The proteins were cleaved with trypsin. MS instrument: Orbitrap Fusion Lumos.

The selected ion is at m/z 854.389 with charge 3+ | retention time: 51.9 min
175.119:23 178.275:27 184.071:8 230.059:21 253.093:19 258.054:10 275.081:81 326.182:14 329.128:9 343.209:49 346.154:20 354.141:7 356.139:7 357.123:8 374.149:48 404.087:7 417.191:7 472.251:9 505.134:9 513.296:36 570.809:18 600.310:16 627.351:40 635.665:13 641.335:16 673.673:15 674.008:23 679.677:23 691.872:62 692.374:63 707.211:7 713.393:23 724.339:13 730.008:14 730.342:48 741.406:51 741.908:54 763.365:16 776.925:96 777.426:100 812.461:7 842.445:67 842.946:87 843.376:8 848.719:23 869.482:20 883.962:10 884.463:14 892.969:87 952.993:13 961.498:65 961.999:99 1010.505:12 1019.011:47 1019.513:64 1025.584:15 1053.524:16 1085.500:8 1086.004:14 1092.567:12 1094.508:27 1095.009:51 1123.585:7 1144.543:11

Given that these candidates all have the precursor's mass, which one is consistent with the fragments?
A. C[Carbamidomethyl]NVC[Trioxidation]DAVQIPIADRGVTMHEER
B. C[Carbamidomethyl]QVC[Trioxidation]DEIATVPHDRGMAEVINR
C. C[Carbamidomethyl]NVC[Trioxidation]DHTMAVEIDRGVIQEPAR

C, namely C[Carbamidomethyl]NVC[Trioxidation]DHTMAVEIDRGVIQEPAR.

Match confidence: highly likely
Annotated peaks:
- y1, 175.119
- internal DH, 253.093
- b2-17, 258.054
- b2, 275.081
- y3-17, 326.182
- y3, 343.209
- a3, 346.154
- internal DHT, 354.141
- b3-18, 356.139
- b3-17, 357.123
- b3, 374.149
- internal C[Trioxidation]DH, 404.087
- y4, 472.251
- internal C[Trioxidation]DHT, 505.134
- y9^2+, 513.296
- y10^2+, 570.809
- y5, 600.310
- y11^2+, 627.351
- y12^2+, 691.872
- y12^2+ 13C, 692.374
- y6, 713.393
- y19^3+, 730.008
- y13^2+, 741.406
- y13^2+ 13C, 741.908
- y14^2+, 776.925
- y14^2+ 13C, 777.426
- y7, 812.461
- y15^2+, 842.445
- y15^2+ 13C, 842.946
- parent-17^3+, 848.719
- y8, 869.482
- y16-18^2+, 883.962
- y16-17^2+, 884.463
- y16^2+, 892.969
- y17-17^2+, 952.993
- y17^2+, 961.498
- y17^2+ 13C, 961.999
- y18-17^2+, 1010.505
- y18^2+, 1019.011
- y18^2+ 13C, 1019.513
- y9, 1025.584
- y19-18^2+, 1085.500
- y19-17^2+, 1086.004
- y19^2+, 1094.508
- y19^2+ 13C, 1095.009
- y10-17, 1123.585